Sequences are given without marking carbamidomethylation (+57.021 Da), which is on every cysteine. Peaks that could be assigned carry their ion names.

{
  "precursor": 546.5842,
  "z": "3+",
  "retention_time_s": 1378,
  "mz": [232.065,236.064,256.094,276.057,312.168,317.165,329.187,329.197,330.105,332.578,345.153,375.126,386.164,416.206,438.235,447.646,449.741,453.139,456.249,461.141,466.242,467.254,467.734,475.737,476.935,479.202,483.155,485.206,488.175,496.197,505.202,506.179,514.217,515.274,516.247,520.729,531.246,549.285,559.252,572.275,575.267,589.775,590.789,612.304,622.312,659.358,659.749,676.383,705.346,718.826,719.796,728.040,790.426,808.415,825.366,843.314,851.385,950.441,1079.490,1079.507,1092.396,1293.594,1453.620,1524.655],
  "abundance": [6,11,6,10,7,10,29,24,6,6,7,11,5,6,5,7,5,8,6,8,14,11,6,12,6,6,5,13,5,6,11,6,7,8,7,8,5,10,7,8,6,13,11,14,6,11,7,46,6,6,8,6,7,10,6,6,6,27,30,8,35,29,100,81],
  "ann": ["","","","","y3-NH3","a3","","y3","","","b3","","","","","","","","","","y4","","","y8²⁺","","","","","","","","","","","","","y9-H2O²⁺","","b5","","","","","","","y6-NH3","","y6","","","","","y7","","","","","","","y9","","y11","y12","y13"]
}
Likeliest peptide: IACDVECNPLHGPR (99%)
Share of listed intensity explained: 44%

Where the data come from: The protein sample was treated with trypsin for digestion.